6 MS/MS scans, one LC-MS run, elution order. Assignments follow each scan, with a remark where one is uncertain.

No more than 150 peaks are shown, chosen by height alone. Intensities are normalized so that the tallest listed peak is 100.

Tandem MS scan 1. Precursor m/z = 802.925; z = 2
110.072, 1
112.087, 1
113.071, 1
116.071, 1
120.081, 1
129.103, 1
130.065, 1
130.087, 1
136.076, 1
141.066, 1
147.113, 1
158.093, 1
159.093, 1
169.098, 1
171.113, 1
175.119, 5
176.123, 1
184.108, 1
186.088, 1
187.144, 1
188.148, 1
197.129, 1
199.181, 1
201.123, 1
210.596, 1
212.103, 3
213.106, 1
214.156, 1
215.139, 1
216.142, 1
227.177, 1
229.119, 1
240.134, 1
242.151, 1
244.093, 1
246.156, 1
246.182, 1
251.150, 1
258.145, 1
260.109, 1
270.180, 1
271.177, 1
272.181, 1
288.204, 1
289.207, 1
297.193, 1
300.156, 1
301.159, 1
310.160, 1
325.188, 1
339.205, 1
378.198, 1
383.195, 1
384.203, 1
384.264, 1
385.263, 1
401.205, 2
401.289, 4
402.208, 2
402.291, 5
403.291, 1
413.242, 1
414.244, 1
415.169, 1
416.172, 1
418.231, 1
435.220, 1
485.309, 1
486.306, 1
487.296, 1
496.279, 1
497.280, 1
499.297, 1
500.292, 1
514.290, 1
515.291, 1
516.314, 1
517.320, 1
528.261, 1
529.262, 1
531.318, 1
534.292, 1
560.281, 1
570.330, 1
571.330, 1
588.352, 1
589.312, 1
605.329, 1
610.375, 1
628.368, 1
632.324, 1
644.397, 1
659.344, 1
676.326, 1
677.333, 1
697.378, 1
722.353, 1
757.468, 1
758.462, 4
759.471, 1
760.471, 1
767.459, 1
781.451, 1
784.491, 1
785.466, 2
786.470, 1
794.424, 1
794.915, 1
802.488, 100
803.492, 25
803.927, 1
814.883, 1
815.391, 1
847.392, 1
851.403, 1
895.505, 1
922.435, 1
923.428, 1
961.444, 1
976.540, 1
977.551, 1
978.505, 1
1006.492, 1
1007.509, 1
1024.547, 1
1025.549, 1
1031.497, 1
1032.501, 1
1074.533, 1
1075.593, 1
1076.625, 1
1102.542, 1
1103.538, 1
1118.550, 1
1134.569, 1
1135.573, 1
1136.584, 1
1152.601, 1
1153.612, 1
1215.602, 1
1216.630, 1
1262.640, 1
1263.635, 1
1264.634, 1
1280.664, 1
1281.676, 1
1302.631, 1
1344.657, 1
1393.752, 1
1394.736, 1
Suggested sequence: [Delta:H(2)C(2)]-NALQQENHIIDGVK, 90%
Interpreted peaks: 147.113 is y1, 246.182 is y2, 418.231 is y4, 531.318 is y5, 644.397 is y6, 781.451 is y7, 895.505 is y8, 1024.547 is y9, 1152.601 is y10, 1280.664 is y11, 1393.752 is y12, 697.378 is y12++, 141.066 is b1, 212.103 is b2, 325.188 is b3, 961.444 is b8, 1074.533 is b9, 1302.631 is b11, 129.103 is y1-H2O, 130.087 is y1-NH3, 401.205 is y4-NH3, 514.290 is y5-NH3, 1007.509 is y9-NH3, 1135.573 is y10-NH3, 1262.640 is y11-H2O, 1263.635 is y11-NH3, 632.324 is y11-NH3++, 113.071 is a1, 184.108 is a2, 297.193 is a3, 794.424 is p-NH3++, 110.072 is Imm-H, 213.106 is b2 iso1, 1025.549 is y9 iso1, 1136.584 is y10-NH3 iso1, 1153.612 is y10 iso1, 1264.634 is y11-NH3 iso1, 1281.676 is y11 iso1

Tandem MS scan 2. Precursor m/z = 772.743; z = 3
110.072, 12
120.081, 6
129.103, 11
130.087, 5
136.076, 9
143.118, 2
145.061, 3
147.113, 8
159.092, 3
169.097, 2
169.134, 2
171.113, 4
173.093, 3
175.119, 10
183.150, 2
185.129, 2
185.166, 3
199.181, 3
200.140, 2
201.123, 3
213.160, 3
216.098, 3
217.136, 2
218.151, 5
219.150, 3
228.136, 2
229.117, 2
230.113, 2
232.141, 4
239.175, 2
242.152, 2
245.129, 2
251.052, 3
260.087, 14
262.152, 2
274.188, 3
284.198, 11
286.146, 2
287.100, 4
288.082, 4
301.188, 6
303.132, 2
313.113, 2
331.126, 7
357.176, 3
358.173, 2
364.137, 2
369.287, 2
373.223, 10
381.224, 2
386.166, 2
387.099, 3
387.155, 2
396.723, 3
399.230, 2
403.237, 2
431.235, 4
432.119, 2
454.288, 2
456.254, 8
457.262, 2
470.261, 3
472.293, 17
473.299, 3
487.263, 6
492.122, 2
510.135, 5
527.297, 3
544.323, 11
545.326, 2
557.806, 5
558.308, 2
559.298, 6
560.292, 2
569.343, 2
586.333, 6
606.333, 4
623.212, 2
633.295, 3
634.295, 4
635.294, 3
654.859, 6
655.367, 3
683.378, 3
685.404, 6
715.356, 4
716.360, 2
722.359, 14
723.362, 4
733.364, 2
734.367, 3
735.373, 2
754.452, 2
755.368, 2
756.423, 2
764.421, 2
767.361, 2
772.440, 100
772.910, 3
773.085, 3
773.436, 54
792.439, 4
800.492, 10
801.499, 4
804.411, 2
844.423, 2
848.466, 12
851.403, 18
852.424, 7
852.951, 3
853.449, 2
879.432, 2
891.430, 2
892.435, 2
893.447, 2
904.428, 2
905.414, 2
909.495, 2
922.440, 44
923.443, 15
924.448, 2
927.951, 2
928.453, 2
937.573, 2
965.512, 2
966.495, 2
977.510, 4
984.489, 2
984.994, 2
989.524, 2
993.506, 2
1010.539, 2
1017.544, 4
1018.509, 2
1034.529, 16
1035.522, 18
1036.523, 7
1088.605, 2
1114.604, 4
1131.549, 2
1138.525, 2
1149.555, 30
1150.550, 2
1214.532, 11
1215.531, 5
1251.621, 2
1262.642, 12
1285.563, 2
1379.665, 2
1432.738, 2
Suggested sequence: DGNVLLHEMQ[Deamidated]IQHPTASLIAK, 40%
Interpreted peaks: 147.113 is y1, 218.151 is y2, 800.492 is y8, 852.951 is y15++, 909.495 is y16++, 287.100 is b3, 386.166 is b4, 1138.525 is b10, 1251.621 is b11, 1379.665 is b12, 893.447 is b16++, 993.506 is b18++, 129.103 is y1-H2O, 130.087 is y1-NH3, 200.140 is y2-H2O, 201.123 is y2-NH3, 844.423 is y15-NH3++, 927.951 is b17-H2O++, 984.489 is b18-H2O++, 145.061 is a2, 358.173 is a4, 110.072 is Imm-H, 801.499 is y8 iso1, 853.449 is y15++ iso1, 928.453 is b17-H2O++ iso1, 984.994 is b18-H2O++ iso1

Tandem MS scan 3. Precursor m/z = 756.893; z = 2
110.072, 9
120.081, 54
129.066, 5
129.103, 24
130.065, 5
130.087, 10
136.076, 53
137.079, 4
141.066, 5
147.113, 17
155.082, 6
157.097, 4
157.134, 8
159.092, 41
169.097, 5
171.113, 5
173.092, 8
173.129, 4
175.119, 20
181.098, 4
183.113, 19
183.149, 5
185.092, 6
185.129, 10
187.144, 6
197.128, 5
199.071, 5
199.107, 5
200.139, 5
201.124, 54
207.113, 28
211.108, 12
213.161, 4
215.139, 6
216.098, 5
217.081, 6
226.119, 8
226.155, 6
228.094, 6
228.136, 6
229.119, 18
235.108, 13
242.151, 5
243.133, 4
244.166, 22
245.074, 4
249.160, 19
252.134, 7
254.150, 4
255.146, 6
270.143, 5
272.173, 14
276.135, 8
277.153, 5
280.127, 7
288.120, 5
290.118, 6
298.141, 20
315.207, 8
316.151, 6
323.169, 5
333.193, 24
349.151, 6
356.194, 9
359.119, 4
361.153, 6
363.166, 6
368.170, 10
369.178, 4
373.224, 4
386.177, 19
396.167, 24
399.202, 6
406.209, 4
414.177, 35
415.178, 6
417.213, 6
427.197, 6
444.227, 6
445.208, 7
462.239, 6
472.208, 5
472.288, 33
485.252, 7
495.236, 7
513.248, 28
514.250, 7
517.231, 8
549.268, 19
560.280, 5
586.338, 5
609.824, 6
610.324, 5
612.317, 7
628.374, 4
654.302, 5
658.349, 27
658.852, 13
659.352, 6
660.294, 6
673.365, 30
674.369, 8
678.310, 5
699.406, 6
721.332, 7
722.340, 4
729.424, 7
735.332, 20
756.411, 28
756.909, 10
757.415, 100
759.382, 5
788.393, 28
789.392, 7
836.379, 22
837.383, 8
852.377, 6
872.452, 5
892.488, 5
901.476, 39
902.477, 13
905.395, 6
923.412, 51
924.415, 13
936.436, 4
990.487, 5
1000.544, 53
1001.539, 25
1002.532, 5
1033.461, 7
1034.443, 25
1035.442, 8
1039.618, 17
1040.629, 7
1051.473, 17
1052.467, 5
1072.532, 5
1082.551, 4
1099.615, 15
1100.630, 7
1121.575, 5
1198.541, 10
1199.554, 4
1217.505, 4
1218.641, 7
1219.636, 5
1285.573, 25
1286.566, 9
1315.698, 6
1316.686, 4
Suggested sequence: [Delta:H(2)C(2)]-GGSWVVIDSSINPR, 85%
Interpreted peaks: 175.119 is y1, 272.173 is y2, 586.338 is y5, 673.365 is y6, 788.393 is y7, 901.476 is y8, 1000.544 is y9, 1099.615 is y10, 141.066 is b2, 414.177 is b4, 513.248 is b5, 612.317 is b6, 255.146 is y2-NH3, 396.167 is b4-H2O, 495.236 is b5-H2O, 485.252 is a5, 298.141 is internal-IDS-H2O, 316.151 is internal-IDS, 159.092 is Imm-W, 415.178 is b4 iso1, 514.250 is b5 iso1, 674.369 is y6 iso1, 789.392 is y7 iso1, 902.477 is y8 iso1, 1001.539 is y9 iso1

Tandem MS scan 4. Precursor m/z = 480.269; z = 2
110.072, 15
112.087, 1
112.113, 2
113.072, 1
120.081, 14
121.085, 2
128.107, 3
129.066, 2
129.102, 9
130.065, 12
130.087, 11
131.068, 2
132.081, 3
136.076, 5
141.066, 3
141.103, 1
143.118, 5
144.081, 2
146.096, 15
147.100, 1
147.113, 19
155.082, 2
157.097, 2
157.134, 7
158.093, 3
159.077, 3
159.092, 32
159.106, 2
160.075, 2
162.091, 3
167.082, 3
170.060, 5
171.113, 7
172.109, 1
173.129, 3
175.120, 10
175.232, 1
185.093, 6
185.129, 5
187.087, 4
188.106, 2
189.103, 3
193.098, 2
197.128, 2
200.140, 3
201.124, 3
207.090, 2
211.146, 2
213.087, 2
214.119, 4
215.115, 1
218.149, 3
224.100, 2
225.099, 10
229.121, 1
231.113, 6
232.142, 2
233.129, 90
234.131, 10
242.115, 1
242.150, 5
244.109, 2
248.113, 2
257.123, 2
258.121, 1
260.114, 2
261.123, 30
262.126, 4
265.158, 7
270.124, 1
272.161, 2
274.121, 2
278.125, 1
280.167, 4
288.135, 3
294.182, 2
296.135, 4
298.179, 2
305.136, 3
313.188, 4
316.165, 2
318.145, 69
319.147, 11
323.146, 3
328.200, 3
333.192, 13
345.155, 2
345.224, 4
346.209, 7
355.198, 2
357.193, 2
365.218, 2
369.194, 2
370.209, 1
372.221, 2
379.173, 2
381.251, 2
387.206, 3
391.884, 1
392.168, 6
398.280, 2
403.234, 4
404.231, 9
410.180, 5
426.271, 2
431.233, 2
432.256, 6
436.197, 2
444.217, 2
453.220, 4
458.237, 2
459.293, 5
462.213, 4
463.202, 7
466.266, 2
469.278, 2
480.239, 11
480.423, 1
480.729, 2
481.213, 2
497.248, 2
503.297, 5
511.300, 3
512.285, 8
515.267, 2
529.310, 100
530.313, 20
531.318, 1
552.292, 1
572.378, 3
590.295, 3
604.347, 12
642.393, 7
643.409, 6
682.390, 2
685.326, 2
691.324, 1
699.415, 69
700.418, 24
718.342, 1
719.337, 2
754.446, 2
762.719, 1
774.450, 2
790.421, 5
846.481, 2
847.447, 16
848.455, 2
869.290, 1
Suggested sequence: [Delta:H(2)C(2)]-SFGLPSIGR, 85%
Interpreted peaks: 175.120 is y1, 232.142 is y2, 345.224 is y3, 432.256 is y4, 529.310 is y5, 265.158 is y5++, 642.393 is y6, 699.415 is y7, 846.481 is y8, 261.123 is b2, 318.145 is b3, 431.233 is b4, 158.093 is y1-NH3, 215.115 is y2-NH3, 328.200 is y3-NH3, 511.300 is y5-H2O, 512.285 is y5-NH3, 313.188 is y6-NH3++, 682.390 is y7-NH3, 233.129 is a2, 403.234 is a4, 143.118 is internal-GL-CO, 157.097 is internal-PS-CO, 167.082 is internal-PS-H2O, 171.113 is internal-GL, 173.129 is internal-SI-CO, 185.093 is internal-PS, 201.124 is internal-SI, 211.146 is internal-LP, 280.167 is internal-LPS-H2O, 298.179 is internal-LPS, 355.198 is internal-GLPS, 112.087 is Imm-R-NH3, 120.081 is Imm-F, 121.085 is Imm-F iso1, 234.131 is a2 iso1, 262.126 is b2 iso1, 319.147 is b3 iso1, 530.313 is y5 iso1, 531.318 is y5 iso2, 700.418 is y7 iso1

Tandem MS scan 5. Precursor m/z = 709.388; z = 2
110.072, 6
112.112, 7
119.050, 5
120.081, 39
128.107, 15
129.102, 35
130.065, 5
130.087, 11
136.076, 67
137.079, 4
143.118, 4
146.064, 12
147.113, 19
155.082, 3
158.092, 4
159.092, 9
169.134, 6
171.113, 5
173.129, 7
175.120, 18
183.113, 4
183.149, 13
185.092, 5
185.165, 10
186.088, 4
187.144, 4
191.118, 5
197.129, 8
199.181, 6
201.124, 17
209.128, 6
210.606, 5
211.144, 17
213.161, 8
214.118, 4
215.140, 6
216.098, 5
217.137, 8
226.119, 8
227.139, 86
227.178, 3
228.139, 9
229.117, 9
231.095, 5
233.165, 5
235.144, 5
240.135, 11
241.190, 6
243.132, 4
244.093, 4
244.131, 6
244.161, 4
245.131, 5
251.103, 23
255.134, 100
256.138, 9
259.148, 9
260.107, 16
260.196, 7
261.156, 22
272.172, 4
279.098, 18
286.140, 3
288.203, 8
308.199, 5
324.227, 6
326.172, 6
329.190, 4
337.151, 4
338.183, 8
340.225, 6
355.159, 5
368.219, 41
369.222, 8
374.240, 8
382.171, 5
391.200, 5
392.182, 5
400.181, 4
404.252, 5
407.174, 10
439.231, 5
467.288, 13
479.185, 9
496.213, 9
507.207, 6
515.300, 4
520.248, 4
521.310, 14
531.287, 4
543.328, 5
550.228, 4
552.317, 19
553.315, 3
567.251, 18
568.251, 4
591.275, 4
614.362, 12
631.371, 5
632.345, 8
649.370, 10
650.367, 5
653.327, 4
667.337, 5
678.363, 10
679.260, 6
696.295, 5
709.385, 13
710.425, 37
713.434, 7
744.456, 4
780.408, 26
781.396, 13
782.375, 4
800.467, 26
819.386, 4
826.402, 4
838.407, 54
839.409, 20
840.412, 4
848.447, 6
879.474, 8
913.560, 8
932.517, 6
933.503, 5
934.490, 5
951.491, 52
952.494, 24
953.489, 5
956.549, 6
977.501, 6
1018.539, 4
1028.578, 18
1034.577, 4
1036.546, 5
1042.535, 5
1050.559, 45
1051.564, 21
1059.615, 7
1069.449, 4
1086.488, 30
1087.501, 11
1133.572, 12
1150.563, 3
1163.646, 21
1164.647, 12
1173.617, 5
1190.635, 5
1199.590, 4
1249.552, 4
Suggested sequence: [Delta:H(2)C(2)]-DIIVIGNDITYR, 85%
Interpreted peaks: 175.120 is y1, 338.183 is y2, 439.231 is y3, 552.317 is y4, 667.337 is y5, 391.200 is y6++, 838.407 is y7, 951.491 is y8, 1050.559 is y9, 1163.646 is y10, 255.134 is b2, 368.219 is b3, 467.288 is b4, 158.092 is y1-NH3, 848.447 is b8-H2O, 227.139 is a2, 340.225 is a3, 709.385 is p++, 143.118 is internal-IG-CO, 171.113 is internal-IG, 185.165 is internal-IV-CO, 187.144 is internal-IT-CO, 197.129 is internal-IT-H2O, 199.181 is internal-II-CO, 201.124 is internal-DI-CO, 213.161 is internal-IV, 215.140 is internal-IT, 227.178 is internal-II, 229.117 is internal-DI, 400.181 is internal-IGND, 136.076 is Imm-Y, 137.079 is Imm-Y iso1, 256.138 is b2 iso1, 369.222 is b3 iso1, 553.315 is y4 iso1, 839.409 is y7 iso1, 840.412 is y7 iso2, 952.494 is y8 iso1, 953.489 is y8 iso2, 1051.564 is y9 iso1, 1164.647 is y10 iso1

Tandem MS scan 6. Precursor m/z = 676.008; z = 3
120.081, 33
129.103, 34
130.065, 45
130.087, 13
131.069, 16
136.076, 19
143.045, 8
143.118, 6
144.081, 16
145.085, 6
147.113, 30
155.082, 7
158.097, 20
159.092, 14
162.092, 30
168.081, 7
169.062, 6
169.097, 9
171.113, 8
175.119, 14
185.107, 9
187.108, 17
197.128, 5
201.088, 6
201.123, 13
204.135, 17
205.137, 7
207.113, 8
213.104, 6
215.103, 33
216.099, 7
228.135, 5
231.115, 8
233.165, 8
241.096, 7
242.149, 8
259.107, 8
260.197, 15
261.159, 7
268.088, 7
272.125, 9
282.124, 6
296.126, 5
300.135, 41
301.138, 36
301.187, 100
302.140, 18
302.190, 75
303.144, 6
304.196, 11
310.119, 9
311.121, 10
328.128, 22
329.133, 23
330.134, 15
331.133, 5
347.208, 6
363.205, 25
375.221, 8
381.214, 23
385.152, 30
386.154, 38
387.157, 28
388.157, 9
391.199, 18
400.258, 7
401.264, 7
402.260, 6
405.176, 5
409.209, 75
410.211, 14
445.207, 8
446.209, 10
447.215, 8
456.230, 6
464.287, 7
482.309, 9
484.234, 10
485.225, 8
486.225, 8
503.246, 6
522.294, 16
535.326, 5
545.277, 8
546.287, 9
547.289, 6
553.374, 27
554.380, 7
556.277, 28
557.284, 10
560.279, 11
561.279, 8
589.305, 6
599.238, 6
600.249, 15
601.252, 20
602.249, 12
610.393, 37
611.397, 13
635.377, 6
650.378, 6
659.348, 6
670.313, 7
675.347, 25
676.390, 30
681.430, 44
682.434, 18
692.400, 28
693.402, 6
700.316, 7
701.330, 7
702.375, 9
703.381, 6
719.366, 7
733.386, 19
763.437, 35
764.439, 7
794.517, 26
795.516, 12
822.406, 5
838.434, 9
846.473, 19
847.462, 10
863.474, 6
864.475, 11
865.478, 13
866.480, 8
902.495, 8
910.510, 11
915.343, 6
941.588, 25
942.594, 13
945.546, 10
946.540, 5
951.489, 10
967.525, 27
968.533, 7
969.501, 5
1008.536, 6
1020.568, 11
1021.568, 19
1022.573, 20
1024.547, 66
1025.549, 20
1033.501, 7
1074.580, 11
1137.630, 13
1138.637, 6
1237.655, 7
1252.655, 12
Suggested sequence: [Acetyl]-FSQLAEAYEVLSDEVKR, 35%
Interpreted peaks: 175.119 is y1, 733.386 is y6, 846.473 is y7, 945.546 is y8, 1074.580 is y9, 1237.655 is y10, 719.366 is y12++, 405.176 is b3, 589.305 is b5, 259.107 is b2-H2O, 162.092 is a1, 120.081 is Imm-F, 136.076 is Imm-Y

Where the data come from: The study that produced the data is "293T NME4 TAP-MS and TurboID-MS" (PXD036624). The sample was sourced from Homo sapiens. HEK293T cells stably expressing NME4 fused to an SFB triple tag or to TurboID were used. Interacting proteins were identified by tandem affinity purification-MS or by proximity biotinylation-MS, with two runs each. Experimental condition: strain: HEK293T; material: cells; treatment: bait: NME4. Cleavage enzyme: trypsin. Note that the data were acquired on Q Exactive HF with HCD fragmentation.